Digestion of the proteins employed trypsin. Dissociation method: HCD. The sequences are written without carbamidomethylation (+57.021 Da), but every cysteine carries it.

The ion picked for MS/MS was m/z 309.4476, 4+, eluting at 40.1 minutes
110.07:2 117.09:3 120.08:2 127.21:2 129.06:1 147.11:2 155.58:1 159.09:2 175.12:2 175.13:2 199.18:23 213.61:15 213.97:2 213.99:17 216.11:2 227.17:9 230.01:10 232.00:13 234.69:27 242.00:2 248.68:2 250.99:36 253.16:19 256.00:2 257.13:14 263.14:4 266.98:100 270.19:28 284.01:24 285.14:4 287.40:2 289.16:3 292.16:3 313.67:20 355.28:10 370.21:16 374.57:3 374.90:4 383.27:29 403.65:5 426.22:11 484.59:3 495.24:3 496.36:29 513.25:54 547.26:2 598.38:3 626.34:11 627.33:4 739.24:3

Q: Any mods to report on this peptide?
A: Nope.

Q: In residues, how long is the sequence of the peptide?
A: 10 residues long.

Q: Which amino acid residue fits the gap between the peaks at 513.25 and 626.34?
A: Gap 113.09: leucine or isoleucine (L/I), residue mass 113.08.

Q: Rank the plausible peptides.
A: LRILIISHNR
Posterior probability: 0.99

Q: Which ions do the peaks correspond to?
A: immonium H (110.07), y1 (175.12), internal IL-CO (199.18), y3^2 (213.61), internal IL (227.17), b4^2 (248.68), b2-NH3 (253.16), y4^2 (257.13), b2 (270.19), y2 (289.16), y5^2 (313.67), a3 (355.28), y6^2 (370.21), y9^3 (374.57), y9^3 M+1 (374.90), b3 (383.27), y3 (426.22), y4-H2O (495.24), b4 (496.36), y4 (513.25), y5 (626.34)

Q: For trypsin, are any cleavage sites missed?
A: Missed cleavages: 1; C-terminal to R2.

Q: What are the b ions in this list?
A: b2, b3 and b4.